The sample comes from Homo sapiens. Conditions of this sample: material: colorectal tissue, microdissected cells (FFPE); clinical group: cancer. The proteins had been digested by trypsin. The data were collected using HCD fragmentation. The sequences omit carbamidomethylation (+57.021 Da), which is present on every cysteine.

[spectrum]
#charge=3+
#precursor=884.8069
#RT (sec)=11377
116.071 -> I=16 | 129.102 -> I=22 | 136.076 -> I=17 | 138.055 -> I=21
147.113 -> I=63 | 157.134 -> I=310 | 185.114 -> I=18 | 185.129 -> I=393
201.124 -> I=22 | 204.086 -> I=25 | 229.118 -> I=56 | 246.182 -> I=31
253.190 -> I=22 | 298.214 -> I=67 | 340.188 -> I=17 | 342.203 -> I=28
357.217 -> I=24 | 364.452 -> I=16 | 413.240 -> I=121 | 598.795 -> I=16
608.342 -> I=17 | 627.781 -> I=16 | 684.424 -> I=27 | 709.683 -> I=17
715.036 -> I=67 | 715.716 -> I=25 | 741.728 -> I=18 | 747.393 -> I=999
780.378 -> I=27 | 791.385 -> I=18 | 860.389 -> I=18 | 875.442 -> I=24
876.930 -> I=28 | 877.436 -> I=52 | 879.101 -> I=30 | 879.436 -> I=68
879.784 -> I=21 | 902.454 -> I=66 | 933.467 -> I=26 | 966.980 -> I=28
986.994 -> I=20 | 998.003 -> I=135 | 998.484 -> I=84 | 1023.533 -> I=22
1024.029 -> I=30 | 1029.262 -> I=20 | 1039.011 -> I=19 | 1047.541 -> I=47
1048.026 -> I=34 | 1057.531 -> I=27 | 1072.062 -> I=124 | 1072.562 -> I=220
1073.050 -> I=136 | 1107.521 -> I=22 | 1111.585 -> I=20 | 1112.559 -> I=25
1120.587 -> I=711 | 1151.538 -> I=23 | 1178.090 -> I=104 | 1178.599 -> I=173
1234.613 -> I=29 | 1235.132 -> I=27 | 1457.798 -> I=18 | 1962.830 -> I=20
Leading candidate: ALLDPPLELNSDRSCSISPVLEVK (fairly confident)
Modifications: only the fixed ones
Precursor error: +5.6 ppm
Backbone bonds with an ion: 10 of 23
Protein: SH3 domain-binding protein 4 (SH3BP4, Q9P0V3)
Organism: Homo sapiens
Order not shown by the fragments: A1-L2, L9-S18, P19-E22
What each peak is: y1 = 147.113, y2 = 246.182, y6 = 684.424, y16 2+ = 902.454, y17 2+ = 966.980, y18 2+ = 1023.533, y19 2+ = 1072.062, y20 2+ = 1120.587, y21 2+ = 1178.090, b2 = 185.129, b3 = 298.214, b4 = 413.240, y1-H2O = 129.102, y3-H2O = 357.217, y14-NH3 2+ = 780.378, y20-H2O 2+ = 1111.585, a2 = 157.134, internal-SI = 201.124, internal-LD = 229.118, internal-PLE = 340.188, internal-LLD = 342.203, y18 2+ iso1 = 1024.029, y19 2+ iso1 = 1072.562, y21 2+ iso1 = 1178.599